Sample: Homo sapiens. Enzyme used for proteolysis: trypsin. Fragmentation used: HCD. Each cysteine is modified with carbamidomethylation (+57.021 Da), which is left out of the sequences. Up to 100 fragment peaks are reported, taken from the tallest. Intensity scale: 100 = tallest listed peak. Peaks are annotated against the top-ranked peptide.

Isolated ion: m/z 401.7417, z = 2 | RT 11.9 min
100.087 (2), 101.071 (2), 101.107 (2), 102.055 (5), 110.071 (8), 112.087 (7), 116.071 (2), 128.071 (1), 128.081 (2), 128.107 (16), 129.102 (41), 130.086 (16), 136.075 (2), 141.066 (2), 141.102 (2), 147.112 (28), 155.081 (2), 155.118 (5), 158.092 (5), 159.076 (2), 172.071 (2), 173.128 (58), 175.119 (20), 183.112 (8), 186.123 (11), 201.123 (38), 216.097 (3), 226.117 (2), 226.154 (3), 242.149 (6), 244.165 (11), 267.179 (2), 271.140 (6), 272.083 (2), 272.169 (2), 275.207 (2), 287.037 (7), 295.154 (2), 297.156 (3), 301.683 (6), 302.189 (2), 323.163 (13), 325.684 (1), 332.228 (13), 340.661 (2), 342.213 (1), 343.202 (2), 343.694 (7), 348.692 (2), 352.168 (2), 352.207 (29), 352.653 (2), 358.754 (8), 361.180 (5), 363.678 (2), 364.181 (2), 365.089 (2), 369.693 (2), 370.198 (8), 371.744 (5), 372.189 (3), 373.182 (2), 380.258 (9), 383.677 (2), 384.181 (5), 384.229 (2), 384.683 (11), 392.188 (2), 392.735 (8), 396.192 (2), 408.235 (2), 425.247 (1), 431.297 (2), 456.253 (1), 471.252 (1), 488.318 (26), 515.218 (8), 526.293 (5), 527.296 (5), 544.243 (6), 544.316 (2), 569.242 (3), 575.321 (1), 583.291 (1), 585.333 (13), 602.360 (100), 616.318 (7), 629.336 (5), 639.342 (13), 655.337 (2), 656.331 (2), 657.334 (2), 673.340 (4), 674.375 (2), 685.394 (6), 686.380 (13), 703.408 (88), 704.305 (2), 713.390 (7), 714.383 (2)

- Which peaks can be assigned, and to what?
  - y6, 602.360
- y7, 703.408
- a2, 173.128
- y1-H2O, 129.102
- b2, 201.123
- y7++, 352.207
- y1, 147.112
- y5, 488.318
- y1-NH3, 130.086
- y3, 332.228
- y6-NH3, 585.333
- b7-NH3, 639.342
- y7-NH3, 686.380
- int. GK, 186.123
- precursor-H2O++, 392.735
- b2-H2O, 183.112
- y7-NH3++, 343.694
- y7-H2O, 685.394
- int. NGV, 271.140
- y6++, 301.683
- b4, 372.189
- int. TN, 216.097
- b3-H2O, 297.156
- imm. K, 101.107
- y2, 275.207
- y4, 431.297
- int. NG, 172.071
- y7-H2O++, 343.202
- int. GVGK, 342.213
- b5, 471.252

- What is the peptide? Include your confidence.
  VTNGVGKK
Assignment confidence: 99%